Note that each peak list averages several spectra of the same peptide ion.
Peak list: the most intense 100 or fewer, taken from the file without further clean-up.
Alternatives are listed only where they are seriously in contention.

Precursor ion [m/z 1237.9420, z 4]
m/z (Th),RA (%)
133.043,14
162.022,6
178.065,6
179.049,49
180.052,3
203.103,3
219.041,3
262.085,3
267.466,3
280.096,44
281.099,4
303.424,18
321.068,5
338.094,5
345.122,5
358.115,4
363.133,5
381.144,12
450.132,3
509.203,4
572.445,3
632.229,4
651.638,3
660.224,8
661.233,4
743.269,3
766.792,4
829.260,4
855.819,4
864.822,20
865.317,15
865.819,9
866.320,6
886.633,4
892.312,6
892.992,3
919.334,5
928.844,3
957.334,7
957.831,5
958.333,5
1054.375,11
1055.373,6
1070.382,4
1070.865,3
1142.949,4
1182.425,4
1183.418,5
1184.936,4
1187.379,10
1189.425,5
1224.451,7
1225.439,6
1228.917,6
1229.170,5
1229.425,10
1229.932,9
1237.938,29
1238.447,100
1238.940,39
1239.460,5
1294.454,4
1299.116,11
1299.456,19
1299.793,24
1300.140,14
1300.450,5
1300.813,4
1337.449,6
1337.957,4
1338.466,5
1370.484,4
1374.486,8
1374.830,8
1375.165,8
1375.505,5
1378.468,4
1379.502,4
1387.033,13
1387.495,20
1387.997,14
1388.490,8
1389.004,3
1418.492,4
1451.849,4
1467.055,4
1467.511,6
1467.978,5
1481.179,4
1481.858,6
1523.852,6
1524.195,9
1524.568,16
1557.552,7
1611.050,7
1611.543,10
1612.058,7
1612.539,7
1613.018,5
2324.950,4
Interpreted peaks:
179.049	y(1)+ +C(cam)
280.096	y(2)+ +T
381.144	y(3)+ +T
509.203	y(4)+ +Q
829.260	y(6)+ +C(cam)C(cam)
957.334	y(7)+ +Q
1054.375	y(8)+ +P
1370.484	y(10)+ +C(cam)R
864.822	y(13)++ +PTC(cam)
928.844	y(14)++ +Q
203.103	b(2)+ +TT
363.133	b(3)+ +C(cam)
660.224	b(5)+ +C(cam)H
632.229	b(10)++
1337.449	b(21)++
1387.033	b(22)++ +V
1467.055	b(23)++ +C(cam)
1611.050	b(25)++ +C(cam)Q
1299.116	b(30)+++
262.085	y(2)-H2O+
855.819	y(13)-H2O++
345.122	b(3)-H2O+
1378.468	b(22)-NH3++
1237.938	p++++
321.068	internal C(cam)C(cam)
133.043	immonium C(cam)
180.052	y(1)+ iso1
281.099	y(2)+ iso1
661.233	b(5)+ iso1
865.317	y(13)++ iso1
865.819	y(13)++ iso2
866.320	y(13)++ iso3
958.333	y(7)+ iso1
1055.373	y(8)+ iso1
1299.456	b(30)+++ iso1
1299.793	b(30)+++ iso2
1300.140	b(30)+++ iso3
1337.957	b(21)++ iso1
1338.466	b(21)++ iso2
1611.543	b(25)++ iso1
1612.058	b(25)++ iso2
1612.539	b(25)++ iso3
Best hit: TTC(cam)C(cam)HPSC(cam)C(cam)VSSC(cam)C(cam)RPQC(cam)C(cam)QSVC(cam)C(cam)QPTC(cam)C(cam)RPQC(cam)C(cam)QTTC(cam)
P(correct): 90%
Mods: carbamidomethylation on C3, carbamidomethylation on C4, carbamidomethylation on C8, carbamidomethylation on C9, carbamidomethylation on C13, carbamidomethylation on C14, carbamidomethylation on C18, carbamidomethylation on C19, carbamidomethylation on C23, carbamidomethylation on C24, carbamidomethylation on C28, carbamidomethylation on C29, carbamidomethylation on C33, carbamidomethylation on C34 and carbamidomethylation on C38; Elemental formula: C180H294N66O68S15; Monoisotopic mass: 4947.7387 Da; Share of listed intensity explained: 47%; Order not fixed by the main ion series: C4-H5, P6-V10, S11-S21, P26-C28, C29-R30

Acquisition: Origin (species): Escherichia coli. The method of fragmentation was HCD.